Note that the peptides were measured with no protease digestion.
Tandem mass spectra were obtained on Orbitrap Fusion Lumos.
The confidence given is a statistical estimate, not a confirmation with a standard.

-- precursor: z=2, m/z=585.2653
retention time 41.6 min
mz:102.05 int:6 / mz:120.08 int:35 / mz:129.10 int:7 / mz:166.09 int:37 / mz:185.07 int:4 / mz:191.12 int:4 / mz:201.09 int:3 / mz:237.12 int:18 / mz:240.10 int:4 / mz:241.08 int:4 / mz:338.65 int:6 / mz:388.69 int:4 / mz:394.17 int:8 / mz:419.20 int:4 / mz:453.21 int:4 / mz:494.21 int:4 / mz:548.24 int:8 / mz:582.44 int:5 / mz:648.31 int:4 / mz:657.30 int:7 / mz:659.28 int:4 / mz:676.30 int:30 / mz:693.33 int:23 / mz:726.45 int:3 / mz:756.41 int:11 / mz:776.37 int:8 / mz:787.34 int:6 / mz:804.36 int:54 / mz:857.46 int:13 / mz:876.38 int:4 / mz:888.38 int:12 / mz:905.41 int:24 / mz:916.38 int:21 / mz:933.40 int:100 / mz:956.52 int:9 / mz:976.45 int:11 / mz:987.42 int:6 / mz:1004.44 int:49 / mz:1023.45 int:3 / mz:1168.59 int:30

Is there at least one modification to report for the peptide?
Negative.

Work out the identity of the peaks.
| m/z | ion |
|---|---|
| 166.09 | y1 +F |
| 237.12 | y2 +A |
| 419.20 | b3 +FDR |
| 548.24 | b4 +E |
| 676.30 | b5 +Q |
| 338.65 | b5++ |
| 804.36 | b6 +Q |
| 933.40 | b7 +E |
| 1004.44 | b8 +A |
| 659.28 | b5-NH3 |
| 787.34 | b6-NH3 |
| 394.17 | b6-NH3++ |
| 916.38 | b7-NH3 |
| 987.42 | b8-NH3 |
| 494.21 | b8-NH3++ |
| 776.37 | a6 |
| 905.41 | a7 |
| 976.45 | a8 |
| 201.09 | internal EA |
| 102.05 | E immonium |
| 120.08 | F immonium |

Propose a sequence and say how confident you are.
FDREQQEAF [very high, 99%]

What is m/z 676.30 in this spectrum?
Peak m/z 676.30 -> b5: the first 5 residues (FDREQ), charge 1+.

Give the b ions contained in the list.
b3, b4, b5, b6, b7 and b8.